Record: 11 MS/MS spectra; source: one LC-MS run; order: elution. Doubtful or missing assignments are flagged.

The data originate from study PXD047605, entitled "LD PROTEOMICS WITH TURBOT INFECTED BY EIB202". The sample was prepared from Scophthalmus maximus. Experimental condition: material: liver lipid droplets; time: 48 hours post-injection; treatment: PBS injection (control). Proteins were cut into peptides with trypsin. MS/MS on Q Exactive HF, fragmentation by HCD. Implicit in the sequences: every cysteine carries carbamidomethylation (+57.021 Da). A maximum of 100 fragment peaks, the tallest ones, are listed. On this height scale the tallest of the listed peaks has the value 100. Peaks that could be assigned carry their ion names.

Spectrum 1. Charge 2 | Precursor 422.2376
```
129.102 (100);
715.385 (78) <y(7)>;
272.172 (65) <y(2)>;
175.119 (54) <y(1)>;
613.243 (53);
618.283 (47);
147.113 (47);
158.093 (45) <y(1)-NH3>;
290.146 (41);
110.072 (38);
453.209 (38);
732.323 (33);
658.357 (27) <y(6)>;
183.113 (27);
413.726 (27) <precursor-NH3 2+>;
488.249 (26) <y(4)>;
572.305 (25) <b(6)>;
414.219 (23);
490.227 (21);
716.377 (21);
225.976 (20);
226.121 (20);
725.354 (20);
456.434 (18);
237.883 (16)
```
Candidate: KGAVSEPR
Conf.: fairly confident

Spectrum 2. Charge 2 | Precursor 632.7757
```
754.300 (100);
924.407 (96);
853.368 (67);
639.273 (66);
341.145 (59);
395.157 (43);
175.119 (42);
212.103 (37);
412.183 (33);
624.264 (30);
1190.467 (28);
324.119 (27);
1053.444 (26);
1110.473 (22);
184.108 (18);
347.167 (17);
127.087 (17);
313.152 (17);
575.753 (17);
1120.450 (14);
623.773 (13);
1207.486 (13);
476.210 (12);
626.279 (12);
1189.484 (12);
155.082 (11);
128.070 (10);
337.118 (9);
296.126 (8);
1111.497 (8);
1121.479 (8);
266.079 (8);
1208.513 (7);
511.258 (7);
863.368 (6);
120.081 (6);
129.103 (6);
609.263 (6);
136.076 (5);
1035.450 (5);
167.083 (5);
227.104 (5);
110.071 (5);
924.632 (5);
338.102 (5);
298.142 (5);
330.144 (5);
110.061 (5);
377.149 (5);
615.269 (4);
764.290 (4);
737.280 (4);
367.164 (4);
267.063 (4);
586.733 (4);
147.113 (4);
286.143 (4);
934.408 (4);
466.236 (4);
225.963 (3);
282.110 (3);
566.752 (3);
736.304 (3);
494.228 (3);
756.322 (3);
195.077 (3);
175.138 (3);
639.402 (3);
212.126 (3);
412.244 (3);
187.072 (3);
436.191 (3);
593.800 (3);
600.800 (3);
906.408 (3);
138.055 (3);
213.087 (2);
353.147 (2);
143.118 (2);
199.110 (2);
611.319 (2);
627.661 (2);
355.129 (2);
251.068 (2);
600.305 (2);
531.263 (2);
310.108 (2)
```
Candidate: none found

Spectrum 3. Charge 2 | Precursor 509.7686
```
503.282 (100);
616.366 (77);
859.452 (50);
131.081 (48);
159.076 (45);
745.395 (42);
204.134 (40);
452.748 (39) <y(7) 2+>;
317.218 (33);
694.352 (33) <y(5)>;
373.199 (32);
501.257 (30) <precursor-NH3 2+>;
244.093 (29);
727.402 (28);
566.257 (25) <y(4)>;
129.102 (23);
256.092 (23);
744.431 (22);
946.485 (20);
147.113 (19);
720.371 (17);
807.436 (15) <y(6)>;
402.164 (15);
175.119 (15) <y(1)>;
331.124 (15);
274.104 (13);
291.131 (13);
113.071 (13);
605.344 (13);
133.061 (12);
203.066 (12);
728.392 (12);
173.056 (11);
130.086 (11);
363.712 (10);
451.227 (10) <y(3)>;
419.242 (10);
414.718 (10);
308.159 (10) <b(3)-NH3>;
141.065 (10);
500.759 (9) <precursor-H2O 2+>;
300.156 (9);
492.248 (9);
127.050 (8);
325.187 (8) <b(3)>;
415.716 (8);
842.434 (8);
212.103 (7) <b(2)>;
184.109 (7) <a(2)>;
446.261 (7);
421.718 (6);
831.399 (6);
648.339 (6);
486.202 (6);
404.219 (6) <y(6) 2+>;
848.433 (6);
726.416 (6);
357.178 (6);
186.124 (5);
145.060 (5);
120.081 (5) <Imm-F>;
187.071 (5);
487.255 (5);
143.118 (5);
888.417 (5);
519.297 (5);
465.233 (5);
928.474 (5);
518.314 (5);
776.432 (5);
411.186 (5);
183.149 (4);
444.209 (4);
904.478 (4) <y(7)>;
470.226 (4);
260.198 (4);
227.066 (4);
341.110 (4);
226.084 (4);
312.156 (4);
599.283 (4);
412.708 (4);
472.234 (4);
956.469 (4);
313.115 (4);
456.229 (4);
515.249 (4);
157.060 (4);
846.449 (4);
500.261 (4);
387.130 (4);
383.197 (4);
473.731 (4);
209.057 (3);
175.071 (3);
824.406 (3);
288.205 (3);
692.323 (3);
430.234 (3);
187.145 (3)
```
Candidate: NPLKDFER
Conf.: fairly confident
Further peaks fit a co-eluting peptide: GDTPECVLK, 2+, precursor 509.75. Ions: y(1) 147.11, b(2) 173.06, y(2) 260.20, b(3) 274.10, y(4) 519.30, y(5) 648.34, y(6) 745.40

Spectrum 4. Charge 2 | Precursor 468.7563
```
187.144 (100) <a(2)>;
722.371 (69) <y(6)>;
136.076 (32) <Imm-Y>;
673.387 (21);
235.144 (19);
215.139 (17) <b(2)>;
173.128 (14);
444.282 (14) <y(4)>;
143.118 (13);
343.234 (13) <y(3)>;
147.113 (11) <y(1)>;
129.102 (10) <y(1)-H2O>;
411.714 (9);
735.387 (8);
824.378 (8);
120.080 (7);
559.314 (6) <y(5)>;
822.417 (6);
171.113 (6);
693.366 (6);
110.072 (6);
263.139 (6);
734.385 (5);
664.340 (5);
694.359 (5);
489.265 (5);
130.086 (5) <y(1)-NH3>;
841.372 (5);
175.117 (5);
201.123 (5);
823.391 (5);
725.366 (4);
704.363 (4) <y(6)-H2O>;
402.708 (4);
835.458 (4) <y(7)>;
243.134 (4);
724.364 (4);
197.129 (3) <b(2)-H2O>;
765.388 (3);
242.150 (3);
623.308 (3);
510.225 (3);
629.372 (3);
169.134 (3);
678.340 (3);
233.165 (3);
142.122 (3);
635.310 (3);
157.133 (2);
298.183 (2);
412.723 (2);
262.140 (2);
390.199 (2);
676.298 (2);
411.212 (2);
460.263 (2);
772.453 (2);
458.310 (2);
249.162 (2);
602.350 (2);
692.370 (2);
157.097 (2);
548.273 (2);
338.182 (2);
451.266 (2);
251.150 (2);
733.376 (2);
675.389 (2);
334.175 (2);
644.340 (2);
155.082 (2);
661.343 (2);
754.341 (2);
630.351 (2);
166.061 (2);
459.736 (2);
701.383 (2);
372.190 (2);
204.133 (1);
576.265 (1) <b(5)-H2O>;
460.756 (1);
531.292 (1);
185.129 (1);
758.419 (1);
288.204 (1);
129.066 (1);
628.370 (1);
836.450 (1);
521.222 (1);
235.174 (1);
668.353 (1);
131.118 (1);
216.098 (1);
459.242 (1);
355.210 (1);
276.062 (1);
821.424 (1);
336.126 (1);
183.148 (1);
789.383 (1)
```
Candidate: TIYDTPVK
Conf.: fairly confident
Further peaks fit a co-eluting peptide: YVAIVQDK, 2+, precursor 468.26. Ions: y(2) 262.14, b(2) 263.14, b(3) 334.18, y(3) 390.20, y(4) 489.27, y(5) 602.35, y(6) 673.39, y(7) 772.45

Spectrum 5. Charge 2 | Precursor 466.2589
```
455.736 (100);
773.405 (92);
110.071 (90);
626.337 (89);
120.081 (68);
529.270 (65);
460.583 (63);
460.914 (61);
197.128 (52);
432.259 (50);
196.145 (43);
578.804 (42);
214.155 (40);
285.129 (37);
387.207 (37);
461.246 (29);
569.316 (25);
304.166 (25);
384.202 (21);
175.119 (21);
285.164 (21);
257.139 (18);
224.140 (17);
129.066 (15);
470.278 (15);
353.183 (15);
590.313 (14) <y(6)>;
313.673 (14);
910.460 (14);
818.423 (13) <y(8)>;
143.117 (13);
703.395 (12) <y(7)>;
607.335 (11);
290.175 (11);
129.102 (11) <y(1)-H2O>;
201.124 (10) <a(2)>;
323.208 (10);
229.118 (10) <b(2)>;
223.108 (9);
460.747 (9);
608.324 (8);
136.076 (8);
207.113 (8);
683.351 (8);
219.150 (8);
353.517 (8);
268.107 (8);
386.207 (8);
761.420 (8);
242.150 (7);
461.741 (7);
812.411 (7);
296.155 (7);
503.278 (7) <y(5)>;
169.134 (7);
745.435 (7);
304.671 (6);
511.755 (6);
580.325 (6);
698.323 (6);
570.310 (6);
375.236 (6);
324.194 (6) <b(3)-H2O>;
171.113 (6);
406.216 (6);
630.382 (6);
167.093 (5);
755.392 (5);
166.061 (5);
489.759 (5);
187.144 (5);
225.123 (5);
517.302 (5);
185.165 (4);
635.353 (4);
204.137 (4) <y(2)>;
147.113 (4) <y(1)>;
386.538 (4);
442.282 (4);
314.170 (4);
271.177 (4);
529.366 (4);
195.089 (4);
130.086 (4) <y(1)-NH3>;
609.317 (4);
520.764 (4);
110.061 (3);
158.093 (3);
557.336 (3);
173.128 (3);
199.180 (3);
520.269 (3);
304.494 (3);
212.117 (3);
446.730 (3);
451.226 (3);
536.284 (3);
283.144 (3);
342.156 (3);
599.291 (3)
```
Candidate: IDISGIEGK
Conf.: fairly confident
Further peaks fit a co-eluting peptide: QIVFHFGHGSLR, 3+, precursor 466.59. Ions: y(1) 175.12, b(2) 242.15, y(3) 375.24, y(4) 432.26, y(5) 569.32, y(6) 626.34, y(7) 773.41, y(8) 910.46

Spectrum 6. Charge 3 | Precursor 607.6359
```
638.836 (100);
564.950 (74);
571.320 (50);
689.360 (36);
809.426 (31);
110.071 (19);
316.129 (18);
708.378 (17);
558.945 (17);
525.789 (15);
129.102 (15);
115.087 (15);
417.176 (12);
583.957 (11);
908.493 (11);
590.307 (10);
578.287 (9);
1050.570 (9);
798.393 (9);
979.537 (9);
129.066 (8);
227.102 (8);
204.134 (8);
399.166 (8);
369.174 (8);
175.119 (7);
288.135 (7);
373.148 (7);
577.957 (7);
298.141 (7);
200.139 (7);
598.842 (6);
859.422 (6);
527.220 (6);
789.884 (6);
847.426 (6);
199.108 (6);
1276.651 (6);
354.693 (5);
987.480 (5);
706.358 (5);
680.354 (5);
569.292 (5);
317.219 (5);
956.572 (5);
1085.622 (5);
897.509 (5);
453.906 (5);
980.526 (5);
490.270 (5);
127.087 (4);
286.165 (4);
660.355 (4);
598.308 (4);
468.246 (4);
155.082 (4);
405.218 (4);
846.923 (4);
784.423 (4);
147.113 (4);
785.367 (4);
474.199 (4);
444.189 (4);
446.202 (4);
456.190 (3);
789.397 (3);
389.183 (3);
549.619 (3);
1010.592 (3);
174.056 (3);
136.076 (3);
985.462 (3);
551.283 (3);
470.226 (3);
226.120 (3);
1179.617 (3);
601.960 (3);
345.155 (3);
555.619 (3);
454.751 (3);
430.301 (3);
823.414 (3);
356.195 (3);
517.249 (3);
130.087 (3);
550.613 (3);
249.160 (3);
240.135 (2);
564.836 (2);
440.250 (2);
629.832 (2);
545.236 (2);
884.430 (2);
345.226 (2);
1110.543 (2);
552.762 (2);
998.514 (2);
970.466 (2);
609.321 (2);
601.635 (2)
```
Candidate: none found
Some peaks fit a peptide that may have been co-isolated: KEDAQLVILGK, 2+, precursor 607.36. Ions: y(1) 147.11, y(2) 204.13, y(3) 317.22, y(4) 430.30, b(7) 784.42, b(8) 897.51, y(9) 956.57, b(9) 1010.59, y(10) 1085.62

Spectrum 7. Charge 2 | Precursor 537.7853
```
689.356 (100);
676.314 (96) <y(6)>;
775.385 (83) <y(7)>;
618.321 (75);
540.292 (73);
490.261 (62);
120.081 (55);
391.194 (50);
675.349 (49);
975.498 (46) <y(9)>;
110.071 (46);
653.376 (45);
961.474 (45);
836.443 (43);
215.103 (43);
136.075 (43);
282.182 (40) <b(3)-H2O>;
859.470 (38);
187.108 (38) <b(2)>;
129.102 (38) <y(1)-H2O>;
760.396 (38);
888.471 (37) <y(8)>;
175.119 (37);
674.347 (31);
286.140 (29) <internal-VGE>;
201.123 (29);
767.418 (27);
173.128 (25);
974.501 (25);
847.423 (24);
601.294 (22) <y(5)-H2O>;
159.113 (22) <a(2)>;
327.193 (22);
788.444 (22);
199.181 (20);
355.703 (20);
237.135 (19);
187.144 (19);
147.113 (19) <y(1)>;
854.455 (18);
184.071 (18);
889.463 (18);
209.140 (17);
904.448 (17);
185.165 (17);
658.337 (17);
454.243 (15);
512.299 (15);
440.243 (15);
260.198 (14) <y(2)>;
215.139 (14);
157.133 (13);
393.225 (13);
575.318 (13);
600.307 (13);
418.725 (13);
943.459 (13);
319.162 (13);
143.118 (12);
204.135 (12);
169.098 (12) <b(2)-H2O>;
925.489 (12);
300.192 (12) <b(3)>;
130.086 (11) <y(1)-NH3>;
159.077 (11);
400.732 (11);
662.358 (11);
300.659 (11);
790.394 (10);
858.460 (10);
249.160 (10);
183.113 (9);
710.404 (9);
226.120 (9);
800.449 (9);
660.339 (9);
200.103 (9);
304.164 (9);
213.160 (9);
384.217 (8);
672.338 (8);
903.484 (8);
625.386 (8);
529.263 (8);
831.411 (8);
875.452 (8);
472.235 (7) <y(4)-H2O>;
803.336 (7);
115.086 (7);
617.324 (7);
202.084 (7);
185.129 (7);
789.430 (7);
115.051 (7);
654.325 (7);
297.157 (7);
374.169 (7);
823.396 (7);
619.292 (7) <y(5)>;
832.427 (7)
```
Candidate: VSLVGEDDLK
Conf.: confident
Further peaks fit a co-eluting peptide: HVVGFLGGSAAQVSER, 3+, precursor 538.62. Ions: y(1) 175.12, b(2) 237.14, y(2) 304.16, y(3) 391.19, b(4) 393.23, y(4) 490.26, b(5) 540.29, y(5) 618.32, b(6) 653.38, y(6) 689.36, b(7) 710.40, y(7) 760.40, b(8) 767.42, y(8) 847.42, b(9) 854.46, y(9) 904.45, b(10) 925.49, y(10) 961.47

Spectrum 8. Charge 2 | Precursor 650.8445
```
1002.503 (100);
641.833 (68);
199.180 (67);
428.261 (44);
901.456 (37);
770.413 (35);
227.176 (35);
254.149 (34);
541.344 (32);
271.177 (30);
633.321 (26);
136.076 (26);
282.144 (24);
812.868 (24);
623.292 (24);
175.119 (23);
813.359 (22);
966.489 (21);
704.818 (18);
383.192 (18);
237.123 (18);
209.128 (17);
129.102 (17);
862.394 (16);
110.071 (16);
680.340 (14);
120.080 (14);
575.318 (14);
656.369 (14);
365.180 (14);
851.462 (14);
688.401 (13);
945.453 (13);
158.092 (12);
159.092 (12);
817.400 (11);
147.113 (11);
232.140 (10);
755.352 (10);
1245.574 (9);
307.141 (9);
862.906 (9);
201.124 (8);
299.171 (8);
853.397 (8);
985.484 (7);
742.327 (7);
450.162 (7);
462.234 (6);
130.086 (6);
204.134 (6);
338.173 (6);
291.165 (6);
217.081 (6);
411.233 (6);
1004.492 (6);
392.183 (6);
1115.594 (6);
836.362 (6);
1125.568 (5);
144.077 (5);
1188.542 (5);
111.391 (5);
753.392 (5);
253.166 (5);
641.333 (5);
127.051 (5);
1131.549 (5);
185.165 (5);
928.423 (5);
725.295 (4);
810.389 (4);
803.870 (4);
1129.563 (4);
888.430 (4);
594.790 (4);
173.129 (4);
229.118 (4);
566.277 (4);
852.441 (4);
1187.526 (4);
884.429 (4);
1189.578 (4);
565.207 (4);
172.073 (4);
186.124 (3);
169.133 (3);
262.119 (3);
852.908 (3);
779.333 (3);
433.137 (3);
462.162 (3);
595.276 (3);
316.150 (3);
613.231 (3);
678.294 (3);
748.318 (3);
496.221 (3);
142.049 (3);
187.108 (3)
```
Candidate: unidentified
Some peaks fit a peptide that may have been co-isolated: IIVDTYGGWGAHGGGAFSGK, 3+, precursor 650.66. Ions: y(1) 147.11, y(2) 204.13, b(2) 227.18, y(3) 291.17, y(8) 680.34, y(9) 817.40, y(10) 888.43, y(11) 945.45, y(14) 1245.57

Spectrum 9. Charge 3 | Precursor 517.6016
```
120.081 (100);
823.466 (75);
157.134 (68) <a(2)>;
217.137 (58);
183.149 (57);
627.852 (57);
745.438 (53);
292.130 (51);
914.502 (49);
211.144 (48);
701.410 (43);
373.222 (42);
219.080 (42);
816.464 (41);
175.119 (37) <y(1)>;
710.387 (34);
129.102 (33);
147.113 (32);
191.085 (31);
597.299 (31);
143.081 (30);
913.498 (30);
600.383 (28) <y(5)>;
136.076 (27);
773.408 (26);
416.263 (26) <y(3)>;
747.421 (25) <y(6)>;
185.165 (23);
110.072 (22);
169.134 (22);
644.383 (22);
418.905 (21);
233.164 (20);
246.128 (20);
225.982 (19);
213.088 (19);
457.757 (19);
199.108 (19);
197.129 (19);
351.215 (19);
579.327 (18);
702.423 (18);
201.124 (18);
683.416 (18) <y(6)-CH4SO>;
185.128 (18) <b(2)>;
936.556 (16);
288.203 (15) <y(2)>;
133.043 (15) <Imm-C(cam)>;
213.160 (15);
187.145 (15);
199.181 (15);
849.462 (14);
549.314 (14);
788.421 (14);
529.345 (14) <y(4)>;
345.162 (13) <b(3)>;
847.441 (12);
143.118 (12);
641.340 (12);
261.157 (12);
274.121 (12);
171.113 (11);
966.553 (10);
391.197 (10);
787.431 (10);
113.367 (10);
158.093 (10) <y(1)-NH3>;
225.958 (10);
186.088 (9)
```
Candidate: AICLM[+15.9949]AQM[+15.9949]ALQIR
Conf.: fairly confident

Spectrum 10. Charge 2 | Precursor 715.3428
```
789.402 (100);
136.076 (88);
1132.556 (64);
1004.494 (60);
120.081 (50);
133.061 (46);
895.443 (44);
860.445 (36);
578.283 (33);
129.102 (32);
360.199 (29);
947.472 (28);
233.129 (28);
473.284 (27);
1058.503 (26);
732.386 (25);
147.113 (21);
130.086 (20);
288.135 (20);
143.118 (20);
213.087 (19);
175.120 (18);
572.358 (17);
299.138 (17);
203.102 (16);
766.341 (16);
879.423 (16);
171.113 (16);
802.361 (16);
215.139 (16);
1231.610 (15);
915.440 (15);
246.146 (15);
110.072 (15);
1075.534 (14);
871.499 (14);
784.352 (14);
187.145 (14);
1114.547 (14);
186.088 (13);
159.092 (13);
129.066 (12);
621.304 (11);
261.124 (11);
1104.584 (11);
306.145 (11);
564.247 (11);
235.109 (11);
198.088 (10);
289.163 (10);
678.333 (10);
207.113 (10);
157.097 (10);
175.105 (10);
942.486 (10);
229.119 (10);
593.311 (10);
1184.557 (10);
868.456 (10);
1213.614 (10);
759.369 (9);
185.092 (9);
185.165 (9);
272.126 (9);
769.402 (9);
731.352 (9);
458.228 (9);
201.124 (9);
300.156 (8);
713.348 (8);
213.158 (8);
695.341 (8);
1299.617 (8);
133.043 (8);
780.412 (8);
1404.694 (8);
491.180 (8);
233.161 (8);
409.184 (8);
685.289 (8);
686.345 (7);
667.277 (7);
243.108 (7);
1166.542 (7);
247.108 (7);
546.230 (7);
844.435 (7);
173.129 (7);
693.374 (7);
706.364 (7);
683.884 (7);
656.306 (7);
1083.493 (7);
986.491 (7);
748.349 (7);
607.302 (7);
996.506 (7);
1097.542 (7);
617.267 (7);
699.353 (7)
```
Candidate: no confident match
Some peaks fit a peptide that may have been co-isolated: TTSYSYVIVGAGSAGCVLANR, 3+, precursor 716.03. Ions: y(1) 175.12, b(2) 203.10, y(2) 289.16, y(3) 360.20, y(4) 473.28, y(6) 732.39, y(7) 789.40, b(7) 802.36, y(8) 860.45, b(8) 915.44, y(9) 947.47, y(10) 1004.49, y(11) 1075.53, y(12) 1132.56

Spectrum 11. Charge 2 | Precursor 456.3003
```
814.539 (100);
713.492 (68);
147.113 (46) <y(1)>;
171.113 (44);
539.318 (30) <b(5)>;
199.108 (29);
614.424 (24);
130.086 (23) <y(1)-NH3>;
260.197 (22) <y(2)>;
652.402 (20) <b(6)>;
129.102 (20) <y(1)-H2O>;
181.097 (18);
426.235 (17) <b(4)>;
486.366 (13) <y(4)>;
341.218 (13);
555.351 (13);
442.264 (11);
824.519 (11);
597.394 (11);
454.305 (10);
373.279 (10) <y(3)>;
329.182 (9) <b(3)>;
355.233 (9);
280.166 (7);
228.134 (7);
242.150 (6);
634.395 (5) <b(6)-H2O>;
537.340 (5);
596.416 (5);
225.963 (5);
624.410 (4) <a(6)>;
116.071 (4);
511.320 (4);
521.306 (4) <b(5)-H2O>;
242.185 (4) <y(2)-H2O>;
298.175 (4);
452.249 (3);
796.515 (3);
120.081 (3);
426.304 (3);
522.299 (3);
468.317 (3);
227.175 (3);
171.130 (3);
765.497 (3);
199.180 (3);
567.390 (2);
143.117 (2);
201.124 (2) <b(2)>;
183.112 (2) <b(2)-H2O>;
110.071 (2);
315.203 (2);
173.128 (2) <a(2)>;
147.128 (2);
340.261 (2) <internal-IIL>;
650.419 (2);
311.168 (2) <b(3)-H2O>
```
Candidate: SIQPIILK
Conf.: fairly confident